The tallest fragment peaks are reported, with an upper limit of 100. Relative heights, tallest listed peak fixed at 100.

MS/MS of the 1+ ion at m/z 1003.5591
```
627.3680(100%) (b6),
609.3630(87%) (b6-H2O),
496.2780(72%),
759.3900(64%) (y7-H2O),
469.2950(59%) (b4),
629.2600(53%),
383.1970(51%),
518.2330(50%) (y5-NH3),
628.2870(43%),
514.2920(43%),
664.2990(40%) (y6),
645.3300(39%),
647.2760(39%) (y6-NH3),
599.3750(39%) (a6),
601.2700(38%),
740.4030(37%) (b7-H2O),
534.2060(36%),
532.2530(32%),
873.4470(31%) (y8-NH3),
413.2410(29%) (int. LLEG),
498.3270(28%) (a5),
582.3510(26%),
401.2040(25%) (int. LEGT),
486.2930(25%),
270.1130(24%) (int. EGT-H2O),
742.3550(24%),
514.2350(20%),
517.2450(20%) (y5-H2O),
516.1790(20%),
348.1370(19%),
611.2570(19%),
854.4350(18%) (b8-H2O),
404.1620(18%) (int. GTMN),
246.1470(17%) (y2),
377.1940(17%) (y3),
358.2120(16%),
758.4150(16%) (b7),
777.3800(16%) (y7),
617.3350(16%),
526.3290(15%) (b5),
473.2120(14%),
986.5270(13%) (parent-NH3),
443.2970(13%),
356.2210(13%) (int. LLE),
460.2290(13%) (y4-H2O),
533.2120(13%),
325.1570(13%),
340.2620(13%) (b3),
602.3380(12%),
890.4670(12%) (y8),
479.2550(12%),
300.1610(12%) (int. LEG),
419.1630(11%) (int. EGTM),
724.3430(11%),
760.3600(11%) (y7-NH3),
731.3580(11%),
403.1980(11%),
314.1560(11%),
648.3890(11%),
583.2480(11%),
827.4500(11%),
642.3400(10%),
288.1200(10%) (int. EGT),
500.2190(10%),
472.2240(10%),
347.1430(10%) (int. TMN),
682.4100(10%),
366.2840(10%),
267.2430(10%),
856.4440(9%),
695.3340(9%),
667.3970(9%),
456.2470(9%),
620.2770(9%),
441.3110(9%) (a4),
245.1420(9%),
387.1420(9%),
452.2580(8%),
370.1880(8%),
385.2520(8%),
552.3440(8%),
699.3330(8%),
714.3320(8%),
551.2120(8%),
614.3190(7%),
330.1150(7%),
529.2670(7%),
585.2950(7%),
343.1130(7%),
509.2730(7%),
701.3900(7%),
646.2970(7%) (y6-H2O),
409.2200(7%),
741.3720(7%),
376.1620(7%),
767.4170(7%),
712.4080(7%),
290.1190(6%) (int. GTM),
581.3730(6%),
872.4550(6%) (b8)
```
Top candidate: ILLEGTMNL (very high)
Theoretical neutral mass: 1002.5420 Da; Error: +9.8 ppm; Explained intensity: 48%; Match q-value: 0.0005; Protein match: Mediator of RNA polymerase II transcription subunit 24 (MED24, O75448); Position in protein: 248-256; Taxon: Homo sapiens; Neutral mass: 1002.552 Da; Order not shown by the fragments: none

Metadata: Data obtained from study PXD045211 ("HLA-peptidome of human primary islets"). Sample organism: Homo sapiens. The sample: material: pancreatic islets; clinical group: non-diabetic donor; treatment: none (untreated); extract: HLA class I-bound peptides (W6/32 immunoprecipitation). No enzymatic digestion preceded the measurement of these peptides. The measurements were made on timsTOF SCP.